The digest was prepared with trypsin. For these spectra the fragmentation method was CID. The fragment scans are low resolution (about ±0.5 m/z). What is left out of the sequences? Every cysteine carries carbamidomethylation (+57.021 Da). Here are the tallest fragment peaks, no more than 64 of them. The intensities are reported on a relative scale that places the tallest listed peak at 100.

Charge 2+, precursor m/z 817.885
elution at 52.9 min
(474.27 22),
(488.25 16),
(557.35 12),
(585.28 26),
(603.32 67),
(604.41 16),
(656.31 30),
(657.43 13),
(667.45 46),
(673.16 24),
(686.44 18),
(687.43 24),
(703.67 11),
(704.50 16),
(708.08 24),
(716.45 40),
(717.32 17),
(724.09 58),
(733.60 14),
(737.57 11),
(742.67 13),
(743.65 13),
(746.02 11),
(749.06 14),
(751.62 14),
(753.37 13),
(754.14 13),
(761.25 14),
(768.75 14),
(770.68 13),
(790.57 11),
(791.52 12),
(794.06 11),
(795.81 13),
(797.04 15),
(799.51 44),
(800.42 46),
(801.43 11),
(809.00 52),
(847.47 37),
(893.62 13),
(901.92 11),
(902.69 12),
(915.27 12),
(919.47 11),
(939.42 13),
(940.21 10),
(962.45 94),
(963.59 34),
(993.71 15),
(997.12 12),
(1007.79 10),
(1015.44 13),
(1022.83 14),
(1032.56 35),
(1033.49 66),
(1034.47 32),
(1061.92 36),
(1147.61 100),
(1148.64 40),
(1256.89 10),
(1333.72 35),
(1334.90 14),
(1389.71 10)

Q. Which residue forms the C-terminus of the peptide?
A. Arginine, R.

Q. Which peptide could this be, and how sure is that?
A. {"GMLWNADMIEEVAR": 0.99}

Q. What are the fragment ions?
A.
| m/z | ion |
|---|---|
| 474.27 | y4 |
| 603.32 | y5 +E |
| 716.45 | y6 +I |
| 847.47 | y7 +M |
| 962.45 | y8 +D |
| 1033.49 | y9 +A |
| 1147.61 | y10 +N |
| 1333.72 | y11 +W |
| 667.45 | y11++ |
| 724.09 | y12++ +L |
| 488.25 | b4 |
| 919.47 | b8 |
| 1032.56 | b9 +I |
| 1389.71 | b12 +EEV |
| 656.31 | b6-NH3 |
| 1015.44 | b9-NH3 |
| 585.28 | b5-NH3 or y5-H2O |
| 809.00 | precursor-H2O++ |
| 604.41 | y5 13C |
| 657.43 | b6-NH3 13C |
| 717.32 | y6 13C |
| 963.59 | y8 13C |
| 1034.47 | y9 13C |
| 1148.64 | y10 13C |
| 1334.90 | y11 13C |

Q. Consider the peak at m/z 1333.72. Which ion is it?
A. Peak at m/z 1333.72, assigned y11: the last 11 residues (WNADMIEEVAR), charge 1+.

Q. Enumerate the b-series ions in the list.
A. b4, b8, b9 and b12.